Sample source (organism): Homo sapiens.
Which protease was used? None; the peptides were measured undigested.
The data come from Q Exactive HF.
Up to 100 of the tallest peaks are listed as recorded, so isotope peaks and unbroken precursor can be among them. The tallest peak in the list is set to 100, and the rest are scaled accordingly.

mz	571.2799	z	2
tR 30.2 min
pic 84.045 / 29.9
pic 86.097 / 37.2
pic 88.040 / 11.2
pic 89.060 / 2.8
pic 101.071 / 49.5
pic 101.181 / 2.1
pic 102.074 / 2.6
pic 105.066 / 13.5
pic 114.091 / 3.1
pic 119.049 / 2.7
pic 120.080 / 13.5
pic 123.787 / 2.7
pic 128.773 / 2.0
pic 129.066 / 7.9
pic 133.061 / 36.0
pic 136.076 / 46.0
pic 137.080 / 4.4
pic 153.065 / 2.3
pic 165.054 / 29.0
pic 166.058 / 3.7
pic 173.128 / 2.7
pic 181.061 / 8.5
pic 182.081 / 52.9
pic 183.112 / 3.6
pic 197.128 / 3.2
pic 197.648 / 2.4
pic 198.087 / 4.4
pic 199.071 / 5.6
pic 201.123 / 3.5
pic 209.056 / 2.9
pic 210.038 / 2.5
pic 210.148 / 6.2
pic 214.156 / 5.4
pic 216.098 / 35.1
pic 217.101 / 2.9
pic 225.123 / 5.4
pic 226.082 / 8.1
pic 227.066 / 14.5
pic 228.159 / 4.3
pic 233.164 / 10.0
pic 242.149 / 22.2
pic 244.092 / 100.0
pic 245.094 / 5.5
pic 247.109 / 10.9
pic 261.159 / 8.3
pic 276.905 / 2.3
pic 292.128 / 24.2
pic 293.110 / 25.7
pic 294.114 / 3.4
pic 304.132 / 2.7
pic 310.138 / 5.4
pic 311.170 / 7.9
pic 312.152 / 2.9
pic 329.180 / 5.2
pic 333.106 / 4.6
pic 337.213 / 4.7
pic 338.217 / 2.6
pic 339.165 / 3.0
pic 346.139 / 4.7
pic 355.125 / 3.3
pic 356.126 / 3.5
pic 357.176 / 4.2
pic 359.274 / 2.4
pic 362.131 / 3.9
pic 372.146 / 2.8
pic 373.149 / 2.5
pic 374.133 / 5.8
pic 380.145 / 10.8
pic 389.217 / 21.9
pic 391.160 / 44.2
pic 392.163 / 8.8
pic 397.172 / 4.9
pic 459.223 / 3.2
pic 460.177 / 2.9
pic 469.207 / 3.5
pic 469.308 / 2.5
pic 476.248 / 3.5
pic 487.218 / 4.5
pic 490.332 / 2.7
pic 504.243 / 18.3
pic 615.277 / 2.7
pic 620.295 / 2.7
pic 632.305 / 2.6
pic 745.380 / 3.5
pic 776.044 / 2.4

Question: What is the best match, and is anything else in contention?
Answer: DQFLQLSQY
Posterior probability: 99%

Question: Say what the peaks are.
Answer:
imm. Q-17 84.045
imm. L/I 86.097
a1 88.040
imm. Q 101.071
imm. Q iso1 102.074
imm. F 120.080
imm. Y 136.076
imm. Y iso1 137.080
internal-LS-28 173.128
y1 182.081
internal-LS-18 183.112
internal-LS 201.123
internal-LQ-28 214.156
a2 216.098
a2 iso1 217.101
b2-18 226.082
b2-17 227.066
internal-FL-28 233.164
internal-LQ 242.149
b2 244.092
b2 iso1 245.094
internal-FL 261.159
y2-18 292.128
y2-17 293.110
y2-17 iso1 294.114
y2 310.138
internal-QLS-18 311.170
internal-QLS 329.180
b3-17 374.133
y3-17 380.145
internal-QFL 389.217
b3 391.160
b3 iso1 392.163
y3 397.172
a4 476.248
b4-17 487.218
b4 504.243
b5-17 615.277
y5-18 620.295
b5 632.305
b6 745.380

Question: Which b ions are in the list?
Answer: b2, b3, b4, b5 and b6.